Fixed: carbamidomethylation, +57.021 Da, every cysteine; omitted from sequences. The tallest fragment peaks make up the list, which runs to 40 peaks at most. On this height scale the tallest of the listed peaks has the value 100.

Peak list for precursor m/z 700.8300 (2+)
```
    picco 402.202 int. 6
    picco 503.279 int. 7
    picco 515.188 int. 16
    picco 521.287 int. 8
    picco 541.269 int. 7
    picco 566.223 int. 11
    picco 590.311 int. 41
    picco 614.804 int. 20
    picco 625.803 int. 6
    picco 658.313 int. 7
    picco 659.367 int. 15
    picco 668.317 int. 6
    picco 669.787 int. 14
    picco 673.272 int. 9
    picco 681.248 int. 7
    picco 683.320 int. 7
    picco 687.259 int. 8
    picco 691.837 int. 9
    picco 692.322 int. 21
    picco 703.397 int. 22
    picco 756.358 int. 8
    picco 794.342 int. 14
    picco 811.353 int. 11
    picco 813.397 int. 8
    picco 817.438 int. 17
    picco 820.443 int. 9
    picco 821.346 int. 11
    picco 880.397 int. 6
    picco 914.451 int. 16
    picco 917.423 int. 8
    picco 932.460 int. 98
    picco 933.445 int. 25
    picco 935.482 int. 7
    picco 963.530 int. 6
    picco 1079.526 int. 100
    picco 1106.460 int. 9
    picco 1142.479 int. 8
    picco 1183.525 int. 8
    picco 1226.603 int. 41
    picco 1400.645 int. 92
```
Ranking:
  SSFFDNISNELK, very strong, 99%
Mass error: -11.8 ppm | Explained intensity: 55% | Bonds covered: 7 of 11 | From protein: Uncharacterized protein (PDIGIT_LOCUS4082, A0A9W4U9V1) | Location: 488-499 | Observed mass: 1399.645 Da | Termini: one end was not made by the enzyme | Residues whose order the peaks leave open: N9-K12
Assigned peaks: y4 = 503.28; b5-H2O = 566.22; y5 = 590.31; b6-NH3 = 681.25; parent-H2O++ = 691.84; parent-NH3++ = 692.32; y6 = 703.40; b7-NH3 = 794.34; b7 = 811.35; y7 = 817.44; y8-H2O = 914.45; y8 = 932.46; y9 = 1079.53; y10 = 1226.60

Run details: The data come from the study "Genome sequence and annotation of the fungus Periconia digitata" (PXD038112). The sample material stems from Periconia digitata. Conditions of this sample: strain: Y3 (CNCM I-4278); material: mycelium. Proteolytic enzyme: trypsin. Spectrometer: timsTOF Pro.